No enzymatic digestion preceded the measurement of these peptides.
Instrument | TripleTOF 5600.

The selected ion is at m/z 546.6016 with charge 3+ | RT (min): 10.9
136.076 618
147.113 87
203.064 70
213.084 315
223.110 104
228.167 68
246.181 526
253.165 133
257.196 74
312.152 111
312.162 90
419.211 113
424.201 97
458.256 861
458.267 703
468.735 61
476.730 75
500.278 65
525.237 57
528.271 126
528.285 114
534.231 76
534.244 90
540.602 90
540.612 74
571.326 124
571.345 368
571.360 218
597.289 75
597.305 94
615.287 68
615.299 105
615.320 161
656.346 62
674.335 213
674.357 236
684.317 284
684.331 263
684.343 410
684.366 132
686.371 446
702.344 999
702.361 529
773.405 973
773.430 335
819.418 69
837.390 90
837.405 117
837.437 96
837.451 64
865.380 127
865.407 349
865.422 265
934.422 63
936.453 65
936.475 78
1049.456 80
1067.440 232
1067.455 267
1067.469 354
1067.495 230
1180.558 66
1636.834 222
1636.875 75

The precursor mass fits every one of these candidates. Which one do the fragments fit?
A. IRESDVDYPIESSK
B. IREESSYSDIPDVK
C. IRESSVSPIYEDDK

B. Count the b and y ions that match: 1 for A, 16 for B and 1 for C.

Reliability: confident
Peak annotations: immonium Y at 136.076 | y1 at 147.113 | internal-SD at 203.064 | internal-PD at 213.084 | y2-H2O at 228.167 | y2 at 246.181 | b2-NH3 at 253.165 | internal-PDV at 312.152 | b7-H2O^2+ at 424.201 | y4 at 458.256 | y8^2+ at 468.735 | b8^2+ at 476.730 | a4 at 500.278 | b9-H2O^2+ at 525.237 | b4 at 528.271 | b9^2+ at 534.231 | precursor-H2O^3+ at 540.602 | y5 at 571.345 | b5-H2O at 597.305 | b5 at 615.320 | a6 at 674.357 | b6-H2O at 684.331 | y6 at 686.371 | b6 at 702.344 | y7 at 773.405 | a7 at 837.405 | b7 at 865.407 | b8-H2O at 934.422 | y8 at 936.475 | b9-H2O at 1049.456 | b9 at 1067.469 | b10 at 1180.558